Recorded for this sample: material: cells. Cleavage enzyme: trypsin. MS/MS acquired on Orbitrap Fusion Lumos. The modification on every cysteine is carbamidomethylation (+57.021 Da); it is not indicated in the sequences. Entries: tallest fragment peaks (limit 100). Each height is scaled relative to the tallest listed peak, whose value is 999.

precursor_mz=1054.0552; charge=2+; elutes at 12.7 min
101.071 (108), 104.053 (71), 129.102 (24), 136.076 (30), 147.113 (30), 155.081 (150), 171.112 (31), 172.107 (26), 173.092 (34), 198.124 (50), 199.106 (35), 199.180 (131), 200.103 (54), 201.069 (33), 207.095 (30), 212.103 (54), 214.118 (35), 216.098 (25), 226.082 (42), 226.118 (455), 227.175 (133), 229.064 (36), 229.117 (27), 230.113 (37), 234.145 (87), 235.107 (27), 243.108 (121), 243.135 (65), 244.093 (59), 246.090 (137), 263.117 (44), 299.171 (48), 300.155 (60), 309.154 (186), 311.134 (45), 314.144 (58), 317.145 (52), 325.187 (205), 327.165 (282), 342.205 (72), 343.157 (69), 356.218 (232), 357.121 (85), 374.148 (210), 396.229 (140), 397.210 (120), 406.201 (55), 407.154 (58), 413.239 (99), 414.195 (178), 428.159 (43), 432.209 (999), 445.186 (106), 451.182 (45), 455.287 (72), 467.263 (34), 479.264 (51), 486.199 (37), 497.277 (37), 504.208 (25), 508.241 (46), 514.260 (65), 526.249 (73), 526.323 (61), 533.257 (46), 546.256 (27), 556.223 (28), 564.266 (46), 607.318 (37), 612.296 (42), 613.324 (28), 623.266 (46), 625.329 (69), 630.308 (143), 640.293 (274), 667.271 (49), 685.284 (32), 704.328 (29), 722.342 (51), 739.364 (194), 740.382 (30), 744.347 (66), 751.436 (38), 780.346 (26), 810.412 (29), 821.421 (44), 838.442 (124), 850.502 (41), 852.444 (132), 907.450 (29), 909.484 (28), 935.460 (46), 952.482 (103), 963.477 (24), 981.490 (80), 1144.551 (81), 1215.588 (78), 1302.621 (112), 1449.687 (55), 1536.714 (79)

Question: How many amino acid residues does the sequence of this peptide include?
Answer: 21 residues in total.

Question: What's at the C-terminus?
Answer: Serine (S)

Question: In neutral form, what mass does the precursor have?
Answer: Using (m/z − 1.00728) × 2, the mass is 2106.096 Da.

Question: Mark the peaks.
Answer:
ion	m/z
y2 +TS	207.095
y5 +PGA	432.209
y6 +T	533.257
y7 +P	630.308
y8 +N	744.347
b2 +II	227.175
b3 +E	356.218
b4 +V	455.287
b5 +A	526.323
b7 +PQ	751.436
b8 +V	850.502
y4-18	317.145
y5-18	414.195
y7-18	612.296
a2	199.180
internal GAT-18	212.103
internal PGA	226.118
internal GAT	230.113
internal QVA	299.171
internal EVA	300.155
internal PQV	325.187
internal TPGA	327.165
internal EVAP	397.210
internal IEVA	413.239
internal PQVATQ	625.329
immonium Q	101.071

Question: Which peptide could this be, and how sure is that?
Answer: IIEVAPQVATQNVNPTPGATS
Estimated confidence: 99%
Not ruled out: none in contention